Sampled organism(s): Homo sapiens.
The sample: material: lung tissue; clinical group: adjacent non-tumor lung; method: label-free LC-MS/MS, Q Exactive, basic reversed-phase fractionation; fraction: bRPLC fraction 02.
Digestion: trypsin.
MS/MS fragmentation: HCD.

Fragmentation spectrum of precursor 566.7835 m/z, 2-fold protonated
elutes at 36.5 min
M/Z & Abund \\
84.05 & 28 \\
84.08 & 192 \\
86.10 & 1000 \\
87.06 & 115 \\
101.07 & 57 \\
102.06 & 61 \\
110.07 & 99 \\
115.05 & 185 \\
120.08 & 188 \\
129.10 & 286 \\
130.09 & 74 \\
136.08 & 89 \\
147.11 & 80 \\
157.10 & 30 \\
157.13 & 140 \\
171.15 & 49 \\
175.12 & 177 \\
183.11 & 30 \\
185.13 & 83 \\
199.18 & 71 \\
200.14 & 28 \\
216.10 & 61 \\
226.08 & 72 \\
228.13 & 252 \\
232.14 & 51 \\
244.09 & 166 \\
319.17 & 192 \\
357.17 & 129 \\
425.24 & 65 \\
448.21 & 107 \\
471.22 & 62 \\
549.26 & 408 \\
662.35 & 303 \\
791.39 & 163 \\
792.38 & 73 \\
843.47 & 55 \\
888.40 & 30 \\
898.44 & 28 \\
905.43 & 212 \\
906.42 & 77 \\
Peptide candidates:
1. (carb)-ALNEITESGR, 99%
Chemical formula: C45H77N15O19; Calculated monoisotopic mass: 1131.5520 Da; Mass error: +0.4 ppm; Bonds covered: 9 of 9; Taxon: Homo sapiens; Neutral mass: 1131.552 Da; Residues whose order the peaks leave open: none
Peaks accounted for:
mz,ion
86.10,imm L/I
549.26,y5
662.35,y6
228.13,b2
905.43,y8
319.17,y3
115.05,b1
175.12,y1
244.09,int(NE)
791.39,y7
357.17,int(LNE)
87.06,a1
448.21,y4
226.08,int(NE-H2O)
471.22,b4
102.06,imm E
216.10,int(NE-CO)
232.14,y2
888.40,y8-NH3
200.14,a2
84.05,imm E-H2O